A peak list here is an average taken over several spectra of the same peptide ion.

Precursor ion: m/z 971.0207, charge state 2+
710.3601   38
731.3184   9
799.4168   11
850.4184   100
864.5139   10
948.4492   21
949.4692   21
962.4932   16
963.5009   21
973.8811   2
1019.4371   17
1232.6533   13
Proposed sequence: IKPAVNQIETHPYFQR, probable
Modified residues: none; Backbone bonds with an ion: 4 of 15; Order not fixed by the main ion series: I1-K2, P3-I8, T10-H11, P12-R16
Annotation:
710.3601   38 [y5+]
731.3184   9 [unknown]
799.4168   11 [unknown]
850.4184   100 [y14++]
864.5139   10 [b8+]
948.4492   21 [y7+]
949.4692   21 [unknown]
962.4932   16 [parent-NH3++]
963.5009   21 [unknown]
973.8811   2 [unknown]
1019.4371   17 [unknown]
1232.6533   13 [unknown]

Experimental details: Organism(s): Zea mays. Spectra were acquired by CID fragmentation.